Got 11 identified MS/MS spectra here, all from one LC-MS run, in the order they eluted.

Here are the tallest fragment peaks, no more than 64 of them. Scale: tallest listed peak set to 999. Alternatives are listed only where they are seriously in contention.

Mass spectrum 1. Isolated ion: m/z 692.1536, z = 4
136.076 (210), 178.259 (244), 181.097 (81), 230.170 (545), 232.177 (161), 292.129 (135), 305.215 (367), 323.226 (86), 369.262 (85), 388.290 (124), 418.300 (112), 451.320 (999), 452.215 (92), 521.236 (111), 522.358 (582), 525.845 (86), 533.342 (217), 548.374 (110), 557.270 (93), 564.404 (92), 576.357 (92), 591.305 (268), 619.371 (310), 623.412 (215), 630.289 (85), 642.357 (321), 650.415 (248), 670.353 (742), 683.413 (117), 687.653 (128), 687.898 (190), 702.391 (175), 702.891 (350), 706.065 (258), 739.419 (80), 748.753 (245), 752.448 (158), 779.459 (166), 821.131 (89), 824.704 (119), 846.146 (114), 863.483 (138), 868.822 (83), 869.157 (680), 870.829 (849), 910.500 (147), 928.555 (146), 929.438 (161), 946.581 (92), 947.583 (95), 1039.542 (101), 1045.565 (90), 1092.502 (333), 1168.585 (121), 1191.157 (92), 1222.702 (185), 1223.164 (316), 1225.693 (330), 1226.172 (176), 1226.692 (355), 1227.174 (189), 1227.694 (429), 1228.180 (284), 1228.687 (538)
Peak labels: 451.320 [y1], 522.358 [y2], 650.415 [y3], 779.459 [y4], 910.500 [y5], 1039.542 [y6], 1168.585 [y7], 369.262 [b1^2+], 525.845 [b4^2+], 533.342 [b6^3+], 576.357 [b7^3+], 928.555 [b8^2+], 619.371 [b8^3+], 706.065 [b10^3+], 748.753 [b11^3+], 687.653 [parent-18^4+], 687.898 [parent-17^4+], 305.215 [intact tag]
Call: (tmtpro)-K(tmtpro)LAEK(tmtpro)DEEMEQAK(tmtpro) (0.99)
Monoisotopic mass: 2764.5787 Da

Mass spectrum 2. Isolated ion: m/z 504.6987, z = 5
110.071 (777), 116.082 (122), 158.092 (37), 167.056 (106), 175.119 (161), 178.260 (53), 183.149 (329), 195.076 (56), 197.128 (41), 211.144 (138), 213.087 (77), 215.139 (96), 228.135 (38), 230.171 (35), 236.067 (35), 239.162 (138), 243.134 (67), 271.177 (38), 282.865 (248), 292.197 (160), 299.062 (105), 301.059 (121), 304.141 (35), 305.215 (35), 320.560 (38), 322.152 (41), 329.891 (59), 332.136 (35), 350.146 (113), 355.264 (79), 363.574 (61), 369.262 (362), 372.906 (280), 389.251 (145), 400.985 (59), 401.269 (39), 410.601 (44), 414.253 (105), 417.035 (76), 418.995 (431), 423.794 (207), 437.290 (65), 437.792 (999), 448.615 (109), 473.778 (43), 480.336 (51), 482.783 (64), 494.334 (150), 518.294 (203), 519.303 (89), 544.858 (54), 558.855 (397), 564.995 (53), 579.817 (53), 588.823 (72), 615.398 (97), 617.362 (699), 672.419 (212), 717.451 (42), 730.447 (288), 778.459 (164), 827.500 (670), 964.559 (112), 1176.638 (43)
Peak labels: 175.119 [y1], 389.251 [y3], 518.294 [y4], 617.362 [y5], 730.447 [y6], 827.500 [y7], 414.253 [y7^2+], 964.559 [y8], 482.783 [y8^2+], 1176.638 [y10], 588.823 [y10^2+], 369.262 [b1^2+], 437.792 [b2^2+], 292.197 [b2^3+], 494.334 [b3^2+], 329.891 [b3^3+], 558.855 [b4^2+], 372.906 [b4^3+], 615.398 [b5^2+], 410.601 [b5^3+], 672.419 [b6^2+], 448.615 [b6^3+], 778.459 [b8^2+], 519.303 [b8^3+], 564.995 [b9^3+], 158.092 [y1-17], 271.177 [y2-17], 473.778 [y8-18^2+], 579.817 [y10-18^2+], 183.149 [int PI-28], 197.128 [int TL-18], 211.144 [int PI], 213.087 [int PD], 215.139 [int TL], 228.135 [int IN], 243.134 [int LE], 350.146 [int PDH], 110.071 [imm(H)], 305.215 [intact tag]
Call: (tmtpro)-K(tmtpro)HLEINPDHPIVETLR (0.99)
Monoisotopic mass: 2518.4517 Da

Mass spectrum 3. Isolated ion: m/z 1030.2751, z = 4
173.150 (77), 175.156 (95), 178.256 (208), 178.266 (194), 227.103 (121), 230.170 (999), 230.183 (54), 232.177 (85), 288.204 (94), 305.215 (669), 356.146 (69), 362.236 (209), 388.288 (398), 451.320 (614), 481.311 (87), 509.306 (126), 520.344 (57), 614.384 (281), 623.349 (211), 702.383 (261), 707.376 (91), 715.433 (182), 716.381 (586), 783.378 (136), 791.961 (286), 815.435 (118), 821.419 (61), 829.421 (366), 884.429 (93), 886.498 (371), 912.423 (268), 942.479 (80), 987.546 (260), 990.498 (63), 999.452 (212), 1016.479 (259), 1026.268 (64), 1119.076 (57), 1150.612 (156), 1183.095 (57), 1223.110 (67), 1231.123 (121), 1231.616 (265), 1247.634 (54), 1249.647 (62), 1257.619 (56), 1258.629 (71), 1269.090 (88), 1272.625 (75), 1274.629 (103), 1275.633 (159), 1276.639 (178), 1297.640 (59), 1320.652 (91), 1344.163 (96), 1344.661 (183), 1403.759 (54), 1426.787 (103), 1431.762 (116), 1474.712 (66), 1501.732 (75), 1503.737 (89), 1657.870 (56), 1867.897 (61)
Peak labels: 451.320 [y1], 614.384 [y2], 715.433 [y3], 886.498 [y5], 987.546 [y6], 1150.612 [y7], 791.961 [y8^2+], 1231.123 [y15^2+], 1344.163 [y17^2+], 362.236 [b1], 509.306 [b2], 623.349 [b3], 783.378 [b4], 912.423 [b5], 999.452 [b6], 1431.762 [b7], 716.381 [b7^2+], 942.479 [b11^2+], 707.376 [b7-18^2+], 481.311 [a2], 884.429 [a5], 1403.759 [a7], 227.103 [int PE], 356.146 [int EPE], 520.344 [int SK(tmtpro)], 305.215 [intact tag], 1231.616 [y15^2+ iso1], 1344.661 [y17^2+ iso1]
Call: (tmtpro)-GFNC(cam)ESK(tmtpro)PEPEETC(cam)FDK(tmtpro)YTGNTYK(tmtpro) (0.99)
Monoisotopic mass: 4117.0555 Da

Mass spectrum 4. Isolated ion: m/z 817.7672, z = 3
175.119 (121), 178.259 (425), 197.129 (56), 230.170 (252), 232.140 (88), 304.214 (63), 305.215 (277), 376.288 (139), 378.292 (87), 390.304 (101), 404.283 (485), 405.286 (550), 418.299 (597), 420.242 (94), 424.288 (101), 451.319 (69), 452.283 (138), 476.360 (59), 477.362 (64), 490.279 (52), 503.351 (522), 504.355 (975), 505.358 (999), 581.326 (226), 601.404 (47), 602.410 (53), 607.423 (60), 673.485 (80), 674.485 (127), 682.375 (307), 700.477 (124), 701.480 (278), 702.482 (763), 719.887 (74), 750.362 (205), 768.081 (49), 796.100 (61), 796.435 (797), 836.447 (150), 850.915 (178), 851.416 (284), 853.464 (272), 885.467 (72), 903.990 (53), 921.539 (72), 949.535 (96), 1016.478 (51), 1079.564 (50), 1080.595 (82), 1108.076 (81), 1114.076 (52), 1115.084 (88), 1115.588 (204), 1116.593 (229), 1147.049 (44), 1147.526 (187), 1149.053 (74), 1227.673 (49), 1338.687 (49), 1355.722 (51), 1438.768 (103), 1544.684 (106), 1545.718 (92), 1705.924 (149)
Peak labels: 175.119 [y1], 607.423 [y2], 304.214 [y2^2+], 490.279 [y5^2+], 1080.595 [y6], 1227.673 [y7], 1355.722 [y8], 885.467 [y12^2+], 452.283 [b1], 581.326 [b2], 682.375 [b3], 836.447 [b5], 949.535 [b6], 1338.687 [y8-17], 1438.768 [y9-64], 1705.924 [y12-64], 853.464 [y12-64^2+], 424.288 [a1], 921.539 [a6], 796.435 [parent-64^3+], 305.215 [intact tag]
Call: (tmtpro)-FETPGIM(ox)QFTNEEK(tmtpro)R (0.90)
Monoisotopic mass: 2450.2761 Da

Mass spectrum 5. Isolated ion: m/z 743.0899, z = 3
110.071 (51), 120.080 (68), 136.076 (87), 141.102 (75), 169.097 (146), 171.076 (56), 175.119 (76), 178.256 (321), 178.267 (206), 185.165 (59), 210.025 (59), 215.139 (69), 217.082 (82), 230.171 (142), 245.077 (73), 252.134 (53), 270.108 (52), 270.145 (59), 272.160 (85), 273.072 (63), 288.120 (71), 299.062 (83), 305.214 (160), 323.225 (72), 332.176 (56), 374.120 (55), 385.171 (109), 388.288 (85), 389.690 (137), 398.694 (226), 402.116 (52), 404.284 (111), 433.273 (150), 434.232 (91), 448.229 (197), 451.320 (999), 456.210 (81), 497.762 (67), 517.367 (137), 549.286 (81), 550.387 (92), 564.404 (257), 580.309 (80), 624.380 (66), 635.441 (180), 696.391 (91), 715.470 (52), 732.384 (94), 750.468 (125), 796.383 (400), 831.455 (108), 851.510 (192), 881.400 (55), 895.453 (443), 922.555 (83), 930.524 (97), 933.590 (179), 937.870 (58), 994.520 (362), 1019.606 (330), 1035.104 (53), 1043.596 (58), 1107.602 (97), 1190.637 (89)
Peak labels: 451.320 [y1], 564.404 [y2], 635.441 [y3], 750.468 [y4], 851.510 [y5], 922.555 [y6], 1019.606 [y7], 433.273 [b1], 580.309 [b2], 796.383 [b4], 895.453 [b5], 994.520 [b6], 1107.602 [b7], 732.384 [b4-64], 831.455 [b5-64], 930.524 [b6-64], 1190.637 [b8-18], 141.102 [int PA-28], 169.097 [int PA], 215.139 [int LT], 217.082 [int TD], 252.134 [int TPA-18], 270.108 [int ATD-18], 270.145 [int TPA], 288.120 [int ATD], 385.171 [int PATD], 456.210 [int PATDA], 305.214 [intact tag]
Call: (tmtpro)-QM(ox)TDVVLTPATDALK(tmtpro) (0.99)
Monoisotopic mass: 2226.2427 Da

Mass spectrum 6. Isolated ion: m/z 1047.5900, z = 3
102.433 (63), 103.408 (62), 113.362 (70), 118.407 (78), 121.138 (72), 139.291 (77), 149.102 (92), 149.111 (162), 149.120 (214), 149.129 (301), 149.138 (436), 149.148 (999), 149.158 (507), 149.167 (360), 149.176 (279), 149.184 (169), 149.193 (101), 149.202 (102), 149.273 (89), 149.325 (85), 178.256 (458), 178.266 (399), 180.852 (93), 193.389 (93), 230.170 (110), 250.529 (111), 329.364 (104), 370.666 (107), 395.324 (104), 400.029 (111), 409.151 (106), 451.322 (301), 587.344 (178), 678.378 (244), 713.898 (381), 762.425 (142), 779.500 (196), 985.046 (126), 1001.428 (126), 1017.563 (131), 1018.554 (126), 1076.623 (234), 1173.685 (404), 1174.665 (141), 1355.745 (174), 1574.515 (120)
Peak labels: 451.322 [y1], 779.500 [y4], 1076.623 [y7], 1173.685 [y8], 587.344 [y8^2+], 1355.745 [b6], 678.378 [b6^2+], 713.898 [b7^2+], 762.425 [b8^2+]
Call: (tmtpro)-TEMK(tmtpro)QEAPPSFLPPEASQLK(tmtpro) (0.90)
Monoisotopic mass: 3139.7409 Da

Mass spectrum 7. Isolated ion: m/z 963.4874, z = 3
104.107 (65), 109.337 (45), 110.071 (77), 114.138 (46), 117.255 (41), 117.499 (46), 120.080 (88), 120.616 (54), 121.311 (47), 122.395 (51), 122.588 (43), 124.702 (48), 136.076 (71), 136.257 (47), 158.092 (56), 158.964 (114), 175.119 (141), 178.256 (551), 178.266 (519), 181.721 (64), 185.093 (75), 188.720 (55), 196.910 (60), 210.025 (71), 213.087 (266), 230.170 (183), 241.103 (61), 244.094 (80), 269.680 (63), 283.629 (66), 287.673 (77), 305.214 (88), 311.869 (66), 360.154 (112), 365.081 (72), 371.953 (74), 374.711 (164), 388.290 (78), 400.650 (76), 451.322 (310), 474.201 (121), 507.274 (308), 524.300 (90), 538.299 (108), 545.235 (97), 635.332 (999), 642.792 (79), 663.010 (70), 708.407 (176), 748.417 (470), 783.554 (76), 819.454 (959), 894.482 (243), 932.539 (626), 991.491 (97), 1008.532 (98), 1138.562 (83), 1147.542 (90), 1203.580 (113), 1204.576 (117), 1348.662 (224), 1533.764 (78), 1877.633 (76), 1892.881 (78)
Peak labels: 175.119 [y1], 538.299 [y4], 708.407 [y6], 894.482 [y7], 1008.532 [y8], 507.274 [b2], 635.332 [b3], 748.417 [b4], 819.454 [b5], 932.539 [b6], 158.092 [y1-17], 1348.662 [y12-64], 185.093 [int PD-28], 213.087 [int PD], 244.094 [int DQ], 360.154 [int PDF], 474.201 [int PDFN], 545.235 [int PDFNA], 120.080 [imm(F)], 136.076 [imm(Y)], 305.214 [intact tag]
Call: (tmtpro)-SDQIALPDFNAGAM(ox)ENWGLVTYR (0.90)
Monoisotopic mass: 2887.4135 Da

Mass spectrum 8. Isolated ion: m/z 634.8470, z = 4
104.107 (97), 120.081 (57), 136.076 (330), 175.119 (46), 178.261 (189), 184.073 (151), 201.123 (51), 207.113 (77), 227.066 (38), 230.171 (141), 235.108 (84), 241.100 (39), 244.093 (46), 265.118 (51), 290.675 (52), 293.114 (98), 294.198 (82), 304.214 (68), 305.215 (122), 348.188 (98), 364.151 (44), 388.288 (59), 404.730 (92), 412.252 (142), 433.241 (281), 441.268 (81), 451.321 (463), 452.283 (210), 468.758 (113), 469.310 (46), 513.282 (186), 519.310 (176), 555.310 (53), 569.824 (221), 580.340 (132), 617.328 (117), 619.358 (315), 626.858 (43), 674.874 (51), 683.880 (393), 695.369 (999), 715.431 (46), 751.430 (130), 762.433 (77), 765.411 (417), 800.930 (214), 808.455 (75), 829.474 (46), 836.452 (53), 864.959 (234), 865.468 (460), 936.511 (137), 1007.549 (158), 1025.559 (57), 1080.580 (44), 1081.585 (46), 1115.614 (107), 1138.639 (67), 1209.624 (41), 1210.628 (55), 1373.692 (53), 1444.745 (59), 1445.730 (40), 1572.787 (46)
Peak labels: 175.119 [y1], 304.214 [y2^2+], 412.252 [y4^2+], 1025.559 [y6], 513.282 [y6^2+], 1138.639 [y7], 569.824 [y7^2+], 619.358 [y8^2+], 683.880 [y9^2+], 765.411 [y10^2+], 800.930 [y11^2+], 836.452 [y12^2+], 864.959 [y13^2+], 452.283 [b1], 580.340 [b2], 695.369 [b3], 808.455 [b4], 865.468 [b5], 936.511 [b6], 1007.549 [b7], 674.874 [y9-18^2+], 201.123 [int LS], 207.113 [int AY-28], 235.108 [int AY], 244.093 [int QD], 265.118 [int YE-28], 293.114 [int YE], 364.151 [int AYE], 120.081 [imm(F)], 136.076 [imm(Y)], 305.215 [intact tag]
Call: (tmtpro)-FQDLGAAYEVLSDSEK(tmtpro)R (0.99)
Monoisotopic mass: 2535.3466 Da

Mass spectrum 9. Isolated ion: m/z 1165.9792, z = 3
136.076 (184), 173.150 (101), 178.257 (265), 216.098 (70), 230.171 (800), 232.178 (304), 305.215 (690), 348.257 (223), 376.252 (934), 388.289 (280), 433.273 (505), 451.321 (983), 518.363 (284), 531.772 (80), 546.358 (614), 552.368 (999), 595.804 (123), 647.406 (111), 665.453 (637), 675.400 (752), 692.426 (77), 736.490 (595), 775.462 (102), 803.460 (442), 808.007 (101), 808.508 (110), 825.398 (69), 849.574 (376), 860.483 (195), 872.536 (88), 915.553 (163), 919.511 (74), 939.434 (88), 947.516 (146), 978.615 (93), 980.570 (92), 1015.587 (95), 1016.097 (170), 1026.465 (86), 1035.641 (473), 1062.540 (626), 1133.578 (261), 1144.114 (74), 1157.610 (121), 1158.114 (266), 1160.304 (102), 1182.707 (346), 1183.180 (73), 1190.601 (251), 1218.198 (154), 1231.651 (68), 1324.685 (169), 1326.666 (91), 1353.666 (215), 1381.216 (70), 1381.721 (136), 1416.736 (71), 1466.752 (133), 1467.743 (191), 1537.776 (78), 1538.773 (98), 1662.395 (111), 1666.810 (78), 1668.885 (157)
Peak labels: 451.321 [y1], 552.368 [y2], 665.453 [y3], 736.490 [y4], 849.574 [y5], 978.615 [y6], 1035.641 [y7], 1182.707 [y8], 808.007 [y9^2+], 915.553 [y11^2+], 1015.587 [y13^2+], 376.252 [b1], 433.273 [b2], 546.358 [b3], 675.400 [b4], 803.460 [b5], 860.483 [b6], 947.516 [b7], 1062.540 [b8], 1133.578 [b9], 1190.601 [b10], 1353.666 [b11], 1466.752 [b12], 1537.776 [b13], 1157.610 [b17^2+], 348.257 [a1], 518.363 [a3], 647.406 [a4], 775.462 [a5], 1160.304 [parent-17^3+], 216.098 [int SQ], 136.076 [imm(Y)], 305.215 [intact tag], 808.508 [y9^2+ iso1], 1016.097 [y13^2+ iso1], 1158.114 [b17^2+ iso1], 1467.743 [b12 iso1], 1538.773 [b13 iso1]
Call: (tmtpro)-AGLEQGSDAGYLAESQK(tmtpro)FGELALTK(tmtpro) (0.99)
Monoisotopic mass: 3494.9078 Da

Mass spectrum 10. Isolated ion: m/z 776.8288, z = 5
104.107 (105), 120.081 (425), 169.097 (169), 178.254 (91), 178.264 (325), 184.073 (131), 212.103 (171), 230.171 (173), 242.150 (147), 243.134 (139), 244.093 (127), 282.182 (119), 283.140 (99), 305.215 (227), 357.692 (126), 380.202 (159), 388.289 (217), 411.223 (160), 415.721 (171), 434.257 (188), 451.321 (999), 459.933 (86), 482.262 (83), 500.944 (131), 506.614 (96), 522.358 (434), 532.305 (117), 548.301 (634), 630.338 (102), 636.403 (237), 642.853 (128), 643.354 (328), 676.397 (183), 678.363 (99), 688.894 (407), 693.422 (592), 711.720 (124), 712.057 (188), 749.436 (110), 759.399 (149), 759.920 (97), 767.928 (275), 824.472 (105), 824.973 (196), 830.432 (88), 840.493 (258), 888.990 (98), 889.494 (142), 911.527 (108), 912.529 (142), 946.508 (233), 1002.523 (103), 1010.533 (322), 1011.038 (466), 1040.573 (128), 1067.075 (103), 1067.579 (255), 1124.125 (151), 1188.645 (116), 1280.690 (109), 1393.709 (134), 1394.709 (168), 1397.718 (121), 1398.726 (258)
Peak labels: 451.321 [y1], 522.358 [y2], 636.403 [y3], 693.422 [y4], 840.493 [y5], 911.527 [y6], 1040.573 [y7], 434.257 [b1], 548.301 [b2], 759.399 [b4], 830.432 [b5], 688.894 [b7^2+], 767.928 [b9^2+], 824.472 [b10^2+], 888.990 [b11^2+], 946.508 [b12^2+], 1010.533 [b13^2+], 1067.075 [b14^2+], 676.397 [y4-17], 169.097 [int PA], 212.103 [int NP], 242.150 [int QI], 243.134 [int LE], 244.093 [int DQ], 282.182 [int PAL], 283.140 [int PNA], 411.223 [int PALE], 482.262 [int PALEA], 120.081 [imm(F)], 305.215 [intact tag], 824.973 [b10^2+ iso1], 889.494 [b11^2+ iso1], 1011.038 [b13^2+ iso1], 1067.579 [b14^2+ iso1]
Call: (tmtpro)-ENPNANK(tmtpro)GTLEDQIIQANPALEAFGNAK(tmtpro) (0.99)
Monoisotopic mass: 3879.0948 Da

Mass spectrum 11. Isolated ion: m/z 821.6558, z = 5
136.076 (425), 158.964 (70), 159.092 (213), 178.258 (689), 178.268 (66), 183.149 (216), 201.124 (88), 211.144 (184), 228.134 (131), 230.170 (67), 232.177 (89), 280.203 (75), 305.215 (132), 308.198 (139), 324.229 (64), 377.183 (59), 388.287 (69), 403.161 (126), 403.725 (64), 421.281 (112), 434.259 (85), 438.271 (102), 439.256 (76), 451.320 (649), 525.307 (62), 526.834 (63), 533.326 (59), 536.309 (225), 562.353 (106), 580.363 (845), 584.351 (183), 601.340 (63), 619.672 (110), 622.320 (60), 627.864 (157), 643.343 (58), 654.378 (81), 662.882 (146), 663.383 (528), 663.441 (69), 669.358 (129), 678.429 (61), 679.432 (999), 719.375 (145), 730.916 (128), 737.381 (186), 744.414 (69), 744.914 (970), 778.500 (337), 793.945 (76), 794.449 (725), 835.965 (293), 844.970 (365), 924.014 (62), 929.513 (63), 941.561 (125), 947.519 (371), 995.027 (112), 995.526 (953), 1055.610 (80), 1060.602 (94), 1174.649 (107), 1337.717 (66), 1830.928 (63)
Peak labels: 451.320 [y1], 580.363 [y2], 679.432 [y3], 778.500 [y4], 941.561 [y5], 1055.610 [y6], 434.259 [b1], 533.326 [b2], 526.834 [b4^2+], 584.351 [b5^2+], 627.864 [b6^2+], 663.383 [b7^2+], 744.914 [b8^2+], 794.449 [b9^2+], 844.970 [b10^2+], 995.526 [b12^2+], 562.353 [y2-18], 654.378 [b7-18^2+], 835.965 [b10-18^2+], 183.149 [int PI-28], 201.124 [int VT], 211.144 [int PI], 228.134 [int IN], 308.198 [int PPI], 324.229 [int PII], 377.183 [int NYV], 403.161 [int TWD], 421.281 [int PPII], 438.271 [int PIIN], 439.256 [int PIID], 536.309 [int PPIID], 601.340 [int PIINY], 136.076 [imm(Y)], 159.092 [imm(W)], 305.215 [intact tag]
Call: (tmtpro)-EVSK(tmtpro)DSAYVTWDPPIIDGGSPIINYVVEK(tmtpro) (0.99)
Monoisotopic mass: 4103.2288 Da

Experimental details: The sample was sourced from Mus musculus. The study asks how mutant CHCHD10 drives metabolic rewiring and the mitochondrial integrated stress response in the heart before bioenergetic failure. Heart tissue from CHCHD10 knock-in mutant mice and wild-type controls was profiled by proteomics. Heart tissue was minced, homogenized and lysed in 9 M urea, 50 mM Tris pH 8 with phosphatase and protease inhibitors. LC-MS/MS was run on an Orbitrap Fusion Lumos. Enzyme used for proteolysis: trypsin. Acquired on Orbitrap Fusion Lumos with HCD.